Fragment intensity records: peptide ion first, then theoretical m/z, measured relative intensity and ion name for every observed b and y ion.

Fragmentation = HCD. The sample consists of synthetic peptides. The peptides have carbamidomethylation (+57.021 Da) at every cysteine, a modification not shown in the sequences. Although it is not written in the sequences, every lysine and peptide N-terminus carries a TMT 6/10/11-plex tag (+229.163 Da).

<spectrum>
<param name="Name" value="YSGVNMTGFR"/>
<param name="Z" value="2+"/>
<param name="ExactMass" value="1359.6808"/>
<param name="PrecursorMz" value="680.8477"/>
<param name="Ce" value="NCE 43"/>
<mz_array>175.119 322.187 379.209 393.234 441.219 480.257 537.287 611.297 636.355 725.340 750.398 824.408 881.439 968.462 982.487 1039.508</mz_array>
<intensity_array>100 8 21 47 1 38 74 10 52 7 86 3 17 20 4 5</intensity_array>
<ion>"y1" "y2" "y3" "b1" "y8++" "y4" "b3" "y5" "b4" "y6" "b5" "y7" "b6" "y9" "b7" "b8"</ion>
</spectrum>

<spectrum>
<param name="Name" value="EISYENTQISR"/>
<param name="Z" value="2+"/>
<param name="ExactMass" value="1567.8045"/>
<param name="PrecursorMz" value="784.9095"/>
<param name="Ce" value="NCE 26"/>
<mz_array>175.119 262.151 359.213 375.235 472.297 503.294 559.329 604.341 718.384 722.392 847.427 851.435 965.478 1010.490 1066.525 1097.522 1194.584 1210.606 1307.668 1394.700</mz_array>
<intensity_array>36 13 100 8 60 5 25 9 37 27 17 40 24 21 14 64 31 59 15 20</intensity_array>
<ion>"y1" "y2" "b1" "y3" "b2" "y4" "b3" "y5" "y6" "b4" "y7" "b5" "b6" "y8" "b7" "y9" "b8" "y10" "b9" "b10"</ion>
</spectrum>

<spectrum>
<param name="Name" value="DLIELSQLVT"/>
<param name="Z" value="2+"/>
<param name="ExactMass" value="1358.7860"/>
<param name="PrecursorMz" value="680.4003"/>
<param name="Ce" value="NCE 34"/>
<mz_array>219.134 458.281 571.365 700.408 813.492 900.524 1028.583 1141.667</mz_array>
<intensity_array>12 8 35 100 39 17 38 10</intensity_array>
<ion>"y2" "b2" "b3" "b4" "b5" "b6" "b7" "b8"</ion>
</spectrum>

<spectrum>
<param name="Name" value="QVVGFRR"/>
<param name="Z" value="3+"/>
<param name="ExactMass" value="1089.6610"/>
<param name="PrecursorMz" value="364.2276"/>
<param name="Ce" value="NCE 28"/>
<mz_array>120.081 166.114 175.119 239.648 268.159 317.693 331.220 367.227 457.297 458.782 478.288 535.310 556.366 613.387 634.378 733.447 760.456</mz_array>
<intensity_array>6 2 50 3 9 7 3 10 100 25 4 23 10 8 6 4 2</intensity_array>
<ion>"imm F" "y2++" "y1" "y3++" "y4++" "y5++" "y2" "y6++" "b2" "b6++" "y3" "y4" "b3" "b4" "y5" "y6" "b5"</ion>
</spectrum>